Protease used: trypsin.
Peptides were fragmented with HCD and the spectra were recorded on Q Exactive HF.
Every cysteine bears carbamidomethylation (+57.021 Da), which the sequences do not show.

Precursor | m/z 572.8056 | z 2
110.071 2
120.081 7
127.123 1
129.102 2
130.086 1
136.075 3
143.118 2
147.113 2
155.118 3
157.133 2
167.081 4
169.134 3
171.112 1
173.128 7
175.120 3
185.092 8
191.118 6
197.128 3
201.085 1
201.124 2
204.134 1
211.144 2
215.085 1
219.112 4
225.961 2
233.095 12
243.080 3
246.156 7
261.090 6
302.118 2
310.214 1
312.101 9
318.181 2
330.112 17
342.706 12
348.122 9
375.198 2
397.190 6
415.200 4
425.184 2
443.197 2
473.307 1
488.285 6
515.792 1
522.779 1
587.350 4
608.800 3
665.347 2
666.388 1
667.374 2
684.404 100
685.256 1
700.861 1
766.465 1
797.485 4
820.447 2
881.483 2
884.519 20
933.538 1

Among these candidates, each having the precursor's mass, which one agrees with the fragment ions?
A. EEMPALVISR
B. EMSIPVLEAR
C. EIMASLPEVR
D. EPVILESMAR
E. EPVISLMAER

Answer: B, EMSIPVLEAR.

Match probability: 99%
Peak identities:
mz,ion
684.40,y6
884.52,y8
330.11,b3-H2O
342.71,y6^2
233.10,a2
348.12,b3
246.16,y2
173.13,int SI-CO
488.29,y4
261.09,b2
587.35,y5
797.49,y7
175.12,y1
243.08,b2-H2O
169.13,int PV-CO
197.13,int PV
443.20,b4-H2O
375.20,y3
667.37,y6-NH3
211.14,int IP
201.12,int SI
666.39,y6-H2O
310.21,int IPV
201.09,int EA